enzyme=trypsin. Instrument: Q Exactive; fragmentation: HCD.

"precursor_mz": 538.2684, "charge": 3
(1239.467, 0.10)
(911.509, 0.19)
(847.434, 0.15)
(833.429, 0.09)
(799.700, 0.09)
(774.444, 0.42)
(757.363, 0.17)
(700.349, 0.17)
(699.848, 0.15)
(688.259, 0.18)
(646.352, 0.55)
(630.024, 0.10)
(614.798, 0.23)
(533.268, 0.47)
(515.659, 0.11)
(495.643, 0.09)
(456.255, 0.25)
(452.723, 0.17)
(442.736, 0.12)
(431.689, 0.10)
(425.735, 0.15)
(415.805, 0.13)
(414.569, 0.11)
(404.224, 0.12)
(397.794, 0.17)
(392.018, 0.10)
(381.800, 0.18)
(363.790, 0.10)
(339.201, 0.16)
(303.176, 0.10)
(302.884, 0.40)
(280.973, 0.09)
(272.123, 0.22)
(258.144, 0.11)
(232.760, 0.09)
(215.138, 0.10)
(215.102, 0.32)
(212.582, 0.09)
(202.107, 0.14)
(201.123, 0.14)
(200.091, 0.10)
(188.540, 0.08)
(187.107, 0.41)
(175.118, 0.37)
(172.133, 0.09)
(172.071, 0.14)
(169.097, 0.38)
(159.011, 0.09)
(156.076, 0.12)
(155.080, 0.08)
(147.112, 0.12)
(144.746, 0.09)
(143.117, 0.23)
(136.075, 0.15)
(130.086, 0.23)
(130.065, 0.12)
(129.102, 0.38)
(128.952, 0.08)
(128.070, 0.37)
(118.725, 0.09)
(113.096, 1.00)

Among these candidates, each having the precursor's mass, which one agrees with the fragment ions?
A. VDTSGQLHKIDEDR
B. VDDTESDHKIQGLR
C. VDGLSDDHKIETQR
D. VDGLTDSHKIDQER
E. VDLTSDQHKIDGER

C, which is VDGLSDDHKIETQR. Matching the b and y ions to the spectrum gives 4 for A, 4 for B, 13 for C, 6 for D and 4 for E.

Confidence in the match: almost certain
Assigned peaks:
175.118  y1
187.107  a2
215.102  b2
258.144  GLS internal
272.123  b3
303.176  y2
404.224  y3
456.255  y7++
533.268  y4
614.798  y10++
646.352  y5
699.848  y12++
700.349  y12++ 13C
757.363  y13++
774.444  y6
911.509  y7